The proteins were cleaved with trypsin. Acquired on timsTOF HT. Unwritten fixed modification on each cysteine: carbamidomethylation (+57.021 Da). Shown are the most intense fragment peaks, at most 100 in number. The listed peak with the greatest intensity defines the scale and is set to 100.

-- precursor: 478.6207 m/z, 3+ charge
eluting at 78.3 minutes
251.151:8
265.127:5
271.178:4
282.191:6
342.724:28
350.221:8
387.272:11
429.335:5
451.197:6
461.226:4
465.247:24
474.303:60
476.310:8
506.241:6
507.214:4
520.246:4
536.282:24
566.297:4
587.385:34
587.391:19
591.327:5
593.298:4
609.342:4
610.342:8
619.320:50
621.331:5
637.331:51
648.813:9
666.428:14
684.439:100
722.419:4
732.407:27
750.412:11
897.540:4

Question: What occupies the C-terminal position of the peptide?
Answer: Arginine, written R.

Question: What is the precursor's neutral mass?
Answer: It comes to 1432.840 Da, via (m/z − 1.00728) × 3.

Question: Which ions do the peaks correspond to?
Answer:
251.151 b2
271.178 y2-NH3
342.724 y6^2
350.221 b3
387.272 y3
465.247 b4
474.303 y4
476.310 y9-H2O^2
536.282 b5
587.385 y5
619.320 b6-H2O
637.331 b6
666.428 y6-H2O
684.439 y6
722.419 a7
732.407 b7-H2O
750.412 b7

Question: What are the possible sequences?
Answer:
  LHVDATLPLSVLR - high, 99%

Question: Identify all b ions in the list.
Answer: b2, b3, b4, b5, b6 and b7.

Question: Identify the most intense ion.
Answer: mz=684.439; ion=y6; description=the last 6 residues (PLSVLR), charge 1+

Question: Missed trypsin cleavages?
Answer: No.

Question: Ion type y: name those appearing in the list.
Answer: y3, y4, y5 and y6.